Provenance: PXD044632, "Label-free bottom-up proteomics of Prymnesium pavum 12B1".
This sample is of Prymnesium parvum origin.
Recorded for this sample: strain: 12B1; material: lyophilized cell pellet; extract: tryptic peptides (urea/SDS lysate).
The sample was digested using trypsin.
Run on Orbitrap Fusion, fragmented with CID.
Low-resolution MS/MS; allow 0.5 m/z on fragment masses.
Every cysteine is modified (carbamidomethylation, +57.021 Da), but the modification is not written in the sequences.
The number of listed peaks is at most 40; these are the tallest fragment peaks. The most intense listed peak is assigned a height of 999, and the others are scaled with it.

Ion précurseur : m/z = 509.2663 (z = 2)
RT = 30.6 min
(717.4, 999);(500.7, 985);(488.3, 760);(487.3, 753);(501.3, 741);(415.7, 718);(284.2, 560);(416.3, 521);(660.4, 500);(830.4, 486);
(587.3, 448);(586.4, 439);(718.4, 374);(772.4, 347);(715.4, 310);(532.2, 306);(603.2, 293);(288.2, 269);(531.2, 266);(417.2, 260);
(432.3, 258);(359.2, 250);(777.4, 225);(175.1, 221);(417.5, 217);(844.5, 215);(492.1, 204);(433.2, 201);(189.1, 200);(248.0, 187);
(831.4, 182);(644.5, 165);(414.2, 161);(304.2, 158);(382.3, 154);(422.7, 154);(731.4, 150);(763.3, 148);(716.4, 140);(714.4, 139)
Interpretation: SSEGAVAQIR
Conf.: near certain
Mods: none
Calculated monoisotopic mass: 1016.5251 Da
Share of listed intensity explained: 23%
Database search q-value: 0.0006
Source protein: Thioredoxin domain-containing protein (AB1Y20_001130, A0AB34KCP5)
Residues: 341-350
Residues whose order the peaks leave open: S1-E3, G4-A5, I9-R10
Interpreted peaks: [(175.1, "b2 or y1"), (288.2, "y2"), (304.2, "b3"), (414.2, "b5-18"), (416.3, "y3"), (432.3, "b5"), (487.3, "y4"), (531.2, "b6"), (586.4, "y5"), (714.4, "y7")]